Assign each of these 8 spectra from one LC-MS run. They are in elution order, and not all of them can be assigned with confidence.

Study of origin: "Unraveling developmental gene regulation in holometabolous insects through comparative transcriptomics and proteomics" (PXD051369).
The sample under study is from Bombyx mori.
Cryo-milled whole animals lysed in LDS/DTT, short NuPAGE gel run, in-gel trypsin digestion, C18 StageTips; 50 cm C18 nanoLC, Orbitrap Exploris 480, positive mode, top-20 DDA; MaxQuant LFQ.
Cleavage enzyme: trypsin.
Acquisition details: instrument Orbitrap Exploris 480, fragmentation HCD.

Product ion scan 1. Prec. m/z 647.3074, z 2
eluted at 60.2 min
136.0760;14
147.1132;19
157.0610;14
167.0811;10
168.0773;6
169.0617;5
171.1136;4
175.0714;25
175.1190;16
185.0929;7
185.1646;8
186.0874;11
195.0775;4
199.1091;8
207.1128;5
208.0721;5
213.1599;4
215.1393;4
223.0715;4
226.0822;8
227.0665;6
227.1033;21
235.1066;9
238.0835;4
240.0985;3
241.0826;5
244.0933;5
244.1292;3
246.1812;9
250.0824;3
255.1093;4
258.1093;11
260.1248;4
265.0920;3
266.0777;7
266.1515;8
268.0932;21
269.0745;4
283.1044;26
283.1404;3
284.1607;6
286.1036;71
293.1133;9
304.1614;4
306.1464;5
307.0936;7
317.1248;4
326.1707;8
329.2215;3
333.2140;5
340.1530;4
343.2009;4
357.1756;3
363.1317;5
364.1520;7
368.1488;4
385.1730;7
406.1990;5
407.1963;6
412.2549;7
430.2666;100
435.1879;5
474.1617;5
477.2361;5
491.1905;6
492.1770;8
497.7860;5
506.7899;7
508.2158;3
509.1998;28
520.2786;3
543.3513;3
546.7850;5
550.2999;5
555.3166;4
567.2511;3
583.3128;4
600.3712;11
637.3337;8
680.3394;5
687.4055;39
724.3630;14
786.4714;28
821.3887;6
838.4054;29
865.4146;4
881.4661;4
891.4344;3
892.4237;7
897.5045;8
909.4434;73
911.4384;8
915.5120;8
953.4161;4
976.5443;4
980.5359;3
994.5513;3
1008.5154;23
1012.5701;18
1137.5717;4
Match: [Acetyl]-DQVANSSFVER (0.65)
Measured neutral mass: 1292.600 Da
Ions assigned:
175.1190,y1
258.1093,a2
268.0932,b2-18
269.0745,b2-17
286.1036,b2
304.1614,y2
357.1756,a3
368.1488,b3-17
385.1730,b3
550.2999,y4
637.3337,y5
724.3630,y6
838.4054,y7
891.4344,y8-18
892.4237,y8-17
909.4434,y8
1008.5154,y9

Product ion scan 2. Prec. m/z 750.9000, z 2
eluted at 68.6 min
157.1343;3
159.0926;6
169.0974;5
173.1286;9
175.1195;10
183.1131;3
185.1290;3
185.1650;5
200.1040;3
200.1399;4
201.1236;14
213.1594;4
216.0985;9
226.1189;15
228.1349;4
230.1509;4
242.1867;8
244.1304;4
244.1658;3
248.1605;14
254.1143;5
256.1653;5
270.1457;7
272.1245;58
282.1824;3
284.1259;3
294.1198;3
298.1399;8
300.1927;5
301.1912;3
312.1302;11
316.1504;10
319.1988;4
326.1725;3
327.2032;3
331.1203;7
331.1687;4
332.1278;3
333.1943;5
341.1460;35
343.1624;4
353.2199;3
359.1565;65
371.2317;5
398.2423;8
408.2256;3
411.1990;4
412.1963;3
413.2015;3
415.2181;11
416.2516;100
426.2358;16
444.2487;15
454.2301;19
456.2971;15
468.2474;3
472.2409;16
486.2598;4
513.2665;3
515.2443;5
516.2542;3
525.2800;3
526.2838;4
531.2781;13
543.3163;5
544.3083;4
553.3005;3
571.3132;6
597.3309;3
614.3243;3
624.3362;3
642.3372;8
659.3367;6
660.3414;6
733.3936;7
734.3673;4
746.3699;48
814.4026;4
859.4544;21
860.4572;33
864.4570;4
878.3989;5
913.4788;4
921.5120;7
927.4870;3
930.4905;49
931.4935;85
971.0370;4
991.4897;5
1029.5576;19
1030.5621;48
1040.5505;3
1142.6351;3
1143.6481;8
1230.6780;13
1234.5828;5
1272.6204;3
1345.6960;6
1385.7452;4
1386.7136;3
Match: K[Formyl]DSLVAISQDPATK (0.90)
Bonds covered: 11 of 13
Measured neutral mass: 1499.785 Da
Ions assigned:
157.1343,AI-28 internal
169.0974,PA internal
173.1286,SL-28 internal
183.1131,SL-18 internal
185.1290,AI internal
185.1650,LV-28 internal
201.1236,SL internal
213.1594,LV internal
216.0985,SQ internal
230.1509,y2-18
244.1304,a2
248.1605,y2
254.1143,b2-18
270.1457,PAT internal
272.1245,b2
282.1824,SLV-18 internal
284.1259,DPA internal
298.1399,DSL-18 internal
300.1927,SLV internal
301.1912,y3-18
316.1504,DSL internal
319.1988,y3
341.1460,b3-18
359.1565,b3
371.2317,SLVA internal
398.2423,y4-18
415.2181,DSLV internal
416.2516,y4
444.2487,a4
454.2301,b4-18
472.2409,b4
513.2665,y5-18
531.2781,y5
543.3163,a5
553.3005,b5-18
571.3132,b5
624.3362,b6-18
659.3367,y6
746.3699,y7
859.4544,y8
930.4905,y9
1029.5576,y10
1142.6351,y11

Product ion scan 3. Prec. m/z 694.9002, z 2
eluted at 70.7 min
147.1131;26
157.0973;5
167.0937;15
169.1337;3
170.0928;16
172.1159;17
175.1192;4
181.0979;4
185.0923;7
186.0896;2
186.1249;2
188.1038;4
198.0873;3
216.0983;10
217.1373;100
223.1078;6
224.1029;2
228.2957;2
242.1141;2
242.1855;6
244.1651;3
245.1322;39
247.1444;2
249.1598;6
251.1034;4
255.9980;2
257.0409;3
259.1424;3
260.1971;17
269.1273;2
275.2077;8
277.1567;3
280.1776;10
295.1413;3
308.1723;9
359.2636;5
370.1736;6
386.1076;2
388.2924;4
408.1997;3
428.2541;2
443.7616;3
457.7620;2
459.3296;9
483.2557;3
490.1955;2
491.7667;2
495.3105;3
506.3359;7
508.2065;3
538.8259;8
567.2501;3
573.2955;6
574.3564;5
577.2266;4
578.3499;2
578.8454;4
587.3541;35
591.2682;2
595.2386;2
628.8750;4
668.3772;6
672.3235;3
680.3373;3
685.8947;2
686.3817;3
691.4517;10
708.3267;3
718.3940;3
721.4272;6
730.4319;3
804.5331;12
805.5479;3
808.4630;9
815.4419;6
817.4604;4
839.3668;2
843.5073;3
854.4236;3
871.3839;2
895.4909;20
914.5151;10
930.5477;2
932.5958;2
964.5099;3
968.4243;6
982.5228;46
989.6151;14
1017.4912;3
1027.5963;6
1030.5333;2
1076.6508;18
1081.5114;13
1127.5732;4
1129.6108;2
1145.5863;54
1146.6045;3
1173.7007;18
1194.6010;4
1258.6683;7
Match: GGTPSGQLK[Carbamidomethyl]FVLK (0.90)
Bonds covered: 10 of 12
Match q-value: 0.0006
Measured neutral mass: 1387.786 Da
Ions assigned:
147.1131,y1
188.1038,a3
198.0873,b3-18
216.0983,b3
224.1029,PSG-18 internal
242.1141,PSG internal
242.1855,y2-18
260.1971,y2
295.1413,b4-18
359.2636,y3
370.1736,PSGQ internal
483.2557,PSGQL internal
495.3105,y8(2+)
506.3359,y4
538.8259,y9(2+)
567.2501,b7-18
578.3499,y10-18(2+)
578.8454,y10-17(2+)
587.3541,y10(2+)
628.8750,y11-18(2+)
668.3772,PSGQLK[Carbamidomethyl] internal
680.3373,b8-18
685.8947,precursor-18(2+)
686.3817,precursor-17(2+)
691.4517,y5
804.5331,y6
932.5958,y7
989.6151,y8
1030.5333,b10
1076.6508,y9
1129.6108,b11
1173.7007,y10

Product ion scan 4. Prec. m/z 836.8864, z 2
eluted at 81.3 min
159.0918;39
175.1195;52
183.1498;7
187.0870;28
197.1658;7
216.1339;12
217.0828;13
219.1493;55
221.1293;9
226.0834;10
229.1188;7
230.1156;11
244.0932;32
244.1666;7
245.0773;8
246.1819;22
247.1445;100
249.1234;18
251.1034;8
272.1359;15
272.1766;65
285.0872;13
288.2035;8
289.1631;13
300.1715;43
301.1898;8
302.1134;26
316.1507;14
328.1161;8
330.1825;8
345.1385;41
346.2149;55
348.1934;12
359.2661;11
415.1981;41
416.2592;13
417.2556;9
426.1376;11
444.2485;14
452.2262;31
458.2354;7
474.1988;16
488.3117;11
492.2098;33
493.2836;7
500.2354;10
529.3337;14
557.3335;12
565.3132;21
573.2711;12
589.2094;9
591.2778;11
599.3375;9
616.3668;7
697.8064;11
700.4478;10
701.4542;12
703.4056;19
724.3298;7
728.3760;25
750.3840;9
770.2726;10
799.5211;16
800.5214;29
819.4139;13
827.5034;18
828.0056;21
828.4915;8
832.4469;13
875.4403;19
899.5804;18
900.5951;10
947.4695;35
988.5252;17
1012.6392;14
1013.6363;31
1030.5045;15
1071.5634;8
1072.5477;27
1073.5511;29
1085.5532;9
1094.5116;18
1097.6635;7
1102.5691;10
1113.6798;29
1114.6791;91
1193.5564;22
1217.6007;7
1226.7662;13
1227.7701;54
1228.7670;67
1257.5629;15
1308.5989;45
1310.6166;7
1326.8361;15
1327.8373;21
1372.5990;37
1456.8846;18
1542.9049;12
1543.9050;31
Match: LWDYM[Oxidation]DESQEIVK selected as M+1 (0.99)
Bonds covered: 10 of 12
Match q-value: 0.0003
Measured neutral mass: 1671.758 Da (M+1 peak)
Ions assigned:
159.0918,imm(W)
246.1819,y2
272.1766,a2
300.1715,b2
359.2661,y3
415.1981,b3
488.3117,y4
599.3375,y5-17
616.3668,y5
703.4056,y6
832.4469,y7
947.4695,y8
1030.5045,y9-64
1094.5116,y9
1257.5629,y10
1308.5989,y11-64
1372.5990,y11

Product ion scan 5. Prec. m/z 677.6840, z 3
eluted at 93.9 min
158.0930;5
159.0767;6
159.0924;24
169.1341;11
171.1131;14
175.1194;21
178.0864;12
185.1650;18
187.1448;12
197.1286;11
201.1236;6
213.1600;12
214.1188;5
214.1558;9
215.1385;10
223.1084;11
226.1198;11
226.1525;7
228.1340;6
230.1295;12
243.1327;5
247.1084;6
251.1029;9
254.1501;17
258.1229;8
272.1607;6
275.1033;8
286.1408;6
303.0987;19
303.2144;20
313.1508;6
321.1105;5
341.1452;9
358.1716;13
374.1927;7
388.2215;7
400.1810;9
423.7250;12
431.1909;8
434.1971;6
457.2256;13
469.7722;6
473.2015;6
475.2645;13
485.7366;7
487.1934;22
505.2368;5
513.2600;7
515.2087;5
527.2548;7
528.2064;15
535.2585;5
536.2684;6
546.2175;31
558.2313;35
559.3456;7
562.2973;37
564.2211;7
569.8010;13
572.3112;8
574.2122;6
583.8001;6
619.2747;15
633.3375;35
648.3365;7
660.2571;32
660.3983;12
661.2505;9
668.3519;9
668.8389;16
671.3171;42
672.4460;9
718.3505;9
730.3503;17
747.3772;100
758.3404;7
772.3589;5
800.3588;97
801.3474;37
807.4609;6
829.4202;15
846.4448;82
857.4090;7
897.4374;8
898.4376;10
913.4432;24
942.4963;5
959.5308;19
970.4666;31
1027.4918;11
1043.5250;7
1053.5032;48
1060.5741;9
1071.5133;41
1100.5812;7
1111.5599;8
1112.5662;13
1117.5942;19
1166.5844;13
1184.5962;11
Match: ERN[Deamidated]DALELGAIVNASGDRK selected as M+2 (0.80)
Measured neutral mass: 2030.030 Da (M+2 peak)
Ions assigned:
303.2144,y2
374.1927,y7(2+)
423.7250,y8(2+)
475.2645,y4
562.2973,y5
633.3375,y6
730.3503,y7-17
747.3772,y7
829.4202,y8-17
846.4448,y8
942.4963,y9-17
959.5308,y9
1166.5844,b11-17

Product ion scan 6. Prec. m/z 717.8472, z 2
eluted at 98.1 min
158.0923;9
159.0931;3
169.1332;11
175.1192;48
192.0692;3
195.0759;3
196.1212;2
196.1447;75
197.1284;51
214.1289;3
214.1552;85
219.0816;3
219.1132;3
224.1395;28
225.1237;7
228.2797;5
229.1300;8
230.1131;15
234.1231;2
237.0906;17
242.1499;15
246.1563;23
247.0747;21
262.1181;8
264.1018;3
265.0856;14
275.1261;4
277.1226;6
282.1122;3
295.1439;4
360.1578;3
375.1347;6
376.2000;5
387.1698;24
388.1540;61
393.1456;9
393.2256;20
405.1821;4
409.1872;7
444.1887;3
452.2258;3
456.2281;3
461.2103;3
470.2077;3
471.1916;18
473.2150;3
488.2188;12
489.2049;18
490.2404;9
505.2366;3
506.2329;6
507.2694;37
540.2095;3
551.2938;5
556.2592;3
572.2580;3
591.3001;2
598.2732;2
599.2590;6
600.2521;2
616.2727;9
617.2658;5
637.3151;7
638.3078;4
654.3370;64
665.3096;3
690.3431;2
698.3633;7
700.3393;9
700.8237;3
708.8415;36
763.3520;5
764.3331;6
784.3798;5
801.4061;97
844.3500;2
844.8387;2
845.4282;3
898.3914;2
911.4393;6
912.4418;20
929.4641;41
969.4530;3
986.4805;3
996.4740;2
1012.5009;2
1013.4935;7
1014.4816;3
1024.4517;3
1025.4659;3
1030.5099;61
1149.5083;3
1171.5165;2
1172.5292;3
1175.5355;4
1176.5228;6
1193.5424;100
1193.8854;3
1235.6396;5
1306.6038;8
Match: QIM[Dioxidation]TQFFNFAR (0.90)
Bonds covered: 9 of 10
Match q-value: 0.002
Measured neutral mass: 1433.680 Da
Ions assigned:
158.0923,y1-17
175.1192,y1
214.1552,a2
219.1132,FA internal
224.1395,b2-18
225.1237,b2-17
229.1300,y2-17
230.1131,TQ internal
234.1231,FN-28 internal
237.0906,M[Dioxidation]T-28 internal
242.1499,b2
246.1563,y2
247.0747,M[Dioxidation]T-18 internal
262.1181,FN internal
265.0856,M[Dioxidation]T internal
277.1226,IM[Dioxidation] internal
295.1439,FF internal
375.1347,M[Dioxidation]TQ-18 internal
376.2000,y3-17
387.1698,b3-18
388.1540,b3-17
393.1456,M[Dioxidation]TQ internal
393.2256,y3
405.1821,b3
409.1872,FFN internal
488.2188,b4-18
489.2049,b4-17
490.2404,y4-17
506.2329,b4
507.2694,y4
540.2095,M[Dioxidation]TQF internal
556.2592,FFNF internal
616.2727,b5-18
617.2658,b5-17
637.3151,y5-17
654.3370,y5
708.8415,precursor-18(2+)
763.3520,b6-18
764.3331,b6-17
784.3798,y6-17
801.4061,y6
912.4418,y7-17
929.4641,y7
1012.5009,y8-18
1013.4935,y8-17
1024.4517,b8-18
1030.5099,y8
1171.5165,b9-18
1172.5292,b9-18+i
1175.5355,y9-18
1176.5228,y9-17
1193.5424,y9

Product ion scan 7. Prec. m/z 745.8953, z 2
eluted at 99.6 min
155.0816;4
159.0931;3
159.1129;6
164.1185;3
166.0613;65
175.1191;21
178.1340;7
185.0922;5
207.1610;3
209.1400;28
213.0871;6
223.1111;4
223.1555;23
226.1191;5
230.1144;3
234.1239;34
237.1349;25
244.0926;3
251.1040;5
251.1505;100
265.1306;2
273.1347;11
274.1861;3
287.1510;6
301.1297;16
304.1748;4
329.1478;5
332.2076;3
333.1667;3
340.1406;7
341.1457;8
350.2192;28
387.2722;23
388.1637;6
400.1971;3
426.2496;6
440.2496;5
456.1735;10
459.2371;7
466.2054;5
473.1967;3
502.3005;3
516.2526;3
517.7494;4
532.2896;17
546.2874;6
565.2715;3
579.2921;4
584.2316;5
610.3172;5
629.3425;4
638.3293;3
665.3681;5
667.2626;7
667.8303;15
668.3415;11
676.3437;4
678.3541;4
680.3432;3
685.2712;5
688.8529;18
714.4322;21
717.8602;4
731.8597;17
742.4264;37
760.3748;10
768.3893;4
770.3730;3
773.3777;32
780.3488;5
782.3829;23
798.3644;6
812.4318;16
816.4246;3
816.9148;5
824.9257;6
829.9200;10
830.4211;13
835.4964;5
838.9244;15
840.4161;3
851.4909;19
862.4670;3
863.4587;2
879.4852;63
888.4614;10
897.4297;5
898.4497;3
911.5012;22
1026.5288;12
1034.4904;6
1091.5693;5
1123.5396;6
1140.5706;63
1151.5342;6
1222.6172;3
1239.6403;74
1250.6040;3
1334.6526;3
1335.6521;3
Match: IHVNDVFYDLVR selected as M+1 (0.99)
Bonds covered: 11 of 11
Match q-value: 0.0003
Organism: Bombyx mori
Measured neutral mass: 1489.776 Da (M+1 peak)
Ions assigned:
175.1191,y1
223.1555,a2
251.1505,b2
274.1861,y2
329.1478,VND internal
332.2076,b3-18
350.2192,b3
387.2722,y3
466.2054,HVND internal
502.3005,y4
579.2921,b5
665.3681,y5
678.3541,b6
680.3432,y11-17(2+)
688.8529,y11(2+)
812.4318,y6
911.5012,y7
1026.5288,y8
1123.5396,y9-17
1140.5706,y9
1222.6172,y10-17
1239.6403,y10

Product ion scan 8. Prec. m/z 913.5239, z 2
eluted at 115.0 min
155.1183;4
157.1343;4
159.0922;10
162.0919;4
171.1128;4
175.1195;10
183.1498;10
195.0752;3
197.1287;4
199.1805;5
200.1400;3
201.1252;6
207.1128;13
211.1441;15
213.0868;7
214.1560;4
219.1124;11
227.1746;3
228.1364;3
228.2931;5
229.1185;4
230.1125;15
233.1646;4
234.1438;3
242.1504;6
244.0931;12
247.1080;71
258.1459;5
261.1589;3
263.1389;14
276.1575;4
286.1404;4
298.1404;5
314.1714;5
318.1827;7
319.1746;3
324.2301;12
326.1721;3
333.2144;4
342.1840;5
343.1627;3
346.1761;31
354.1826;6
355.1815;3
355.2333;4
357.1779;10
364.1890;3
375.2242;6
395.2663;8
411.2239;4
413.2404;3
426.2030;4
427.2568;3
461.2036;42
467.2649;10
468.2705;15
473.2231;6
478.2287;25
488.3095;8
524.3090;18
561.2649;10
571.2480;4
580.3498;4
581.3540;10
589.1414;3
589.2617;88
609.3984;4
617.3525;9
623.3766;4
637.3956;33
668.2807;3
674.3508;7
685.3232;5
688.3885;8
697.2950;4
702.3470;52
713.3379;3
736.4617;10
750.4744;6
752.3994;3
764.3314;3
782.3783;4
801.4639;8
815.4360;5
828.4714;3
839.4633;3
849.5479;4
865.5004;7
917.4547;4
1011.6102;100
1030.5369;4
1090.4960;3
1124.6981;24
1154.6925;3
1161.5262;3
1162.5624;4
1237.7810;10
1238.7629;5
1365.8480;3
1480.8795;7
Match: [Delta:H(2)C(2)]-YGVDQLIPLLAELVEK (0.90)
Bonds covered: 12 of 15
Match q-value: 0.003
Measured neutral mass: 1825.033 Da
Ions assigned:
162.0919,a1
183.1498,IP-28 internal
199.1805,LI-28 internal
201.1252,VE-28 internal
211.1441,IP internal
214.1560,QL-28 internal
219.1124,a2
227.1746,LI internal
229.1185,VE internal
242.1504,QL internal
244.0931,DQ internal
247.1080,b2
258.1459,y2-18
276.1575,y2
314.1714,LAE internal
318.1827,a3
324.2301,LIP internal
343.1627,VDQ internal
346.1761,b3
355.2333,QLI internal
357.1779,DQL internal
375.2242,y3
395.2663,PLLA internal
413.2404,AELV internal
427.2568,LLAE internal
461.2036,b4
488.3095,y4
524.3090,PLLAE internal
561.2649,a5
571.2480,b5-18
589.2617,b5
617.3525,y5
637.3956,PLLAEL internal
674.3508,a6
685.3232,b6-17
688.3885,y6
702.3470,b6
801.4639,y7
815.4360,b7
1011.6102,y9
1124.6981,y10
1237.7810,y11
1365.8480,y12
1480.8795,y13